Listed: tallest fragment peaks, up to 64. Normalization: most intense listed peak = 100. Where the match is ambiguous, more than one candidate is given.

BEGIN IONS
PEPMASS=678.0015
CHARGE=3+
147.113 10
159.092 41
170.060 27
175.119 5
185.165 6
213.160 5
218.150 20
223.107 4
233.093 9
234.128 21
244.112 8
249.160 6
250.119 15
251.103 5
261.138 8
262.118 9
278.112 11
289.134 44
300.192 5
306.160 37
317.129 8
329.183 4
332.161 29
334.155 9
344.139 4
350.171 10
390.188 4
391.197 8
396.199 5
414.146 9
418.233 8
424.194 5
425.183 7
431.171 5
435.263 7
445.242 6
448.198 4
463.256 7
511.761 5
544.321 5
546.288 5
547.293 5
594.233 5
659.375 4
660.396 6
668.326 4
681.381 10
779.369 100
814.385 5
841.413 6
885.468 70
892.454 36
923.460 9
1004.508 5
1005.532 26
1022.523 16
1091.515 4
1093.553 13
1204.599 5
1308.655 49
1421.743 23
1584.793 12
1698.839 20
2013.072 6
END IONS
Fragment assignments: 147.113 [y1+]; 159.092 [immonium W]; 218.150 [y2+]; 250.119 [internal-NY-CO]; 262.118 [internal-FN]; 278.112 [internal-NY]; 306.160 [a2+]; 329.183 [y3-H2O+]; 334.155 [b2+]; 391.197 [internal-NYI]; 418.233 [y4+]; 424.194 [internal-SQAH]; 425.183 [internal-FNY]; 431.171 [b3-NH3+]; 448.198 [b3+]; 511.761 [y9++]; 546.288 [y5+]; 547.293 [y10++]; 594.233 [b4-NH3+]; 659.375 [y6+]; 668.326 [internal-PEIQAE]; 841.413 [y15-NH3++]; 885.468 [y8+]; 923.460 [y16++]; 1004.508 [y9-H2O+]; 1022.523 [y9+]; 1093.553 [y10+]; 1204.599 [y11-NH3+]; 1308.655 [y12+]; 1421.743 [y13+]; 1584.793 [y14+]; 1698.839 [y15+]
Putative peptide: WFNYISQAHPEIQAEAK
P(correct): 0.99
Also possible: n/a
Chemical formula: C94H134N24O27
Monoisotopic mass: 2030.9850 Da
Mass error: -1.2 ppm
Explained intensity: 51%
Backbone bonds with an ion: 13 of 16
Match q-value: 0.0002
Observed mass: 2030.983 Da
Order taken from the database: S6-Q7, P10-E11, A14-E15

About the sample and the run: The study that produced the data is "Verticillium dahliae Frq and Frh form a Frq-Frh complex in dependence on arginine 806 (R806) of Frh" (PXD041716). Taxonomy: Verticillium dahliae JR2. For digestion, trypsin was used. These spectra were measured on Q Exactive HF. Charge deconvolution was applied to those fragments whose charge was readable.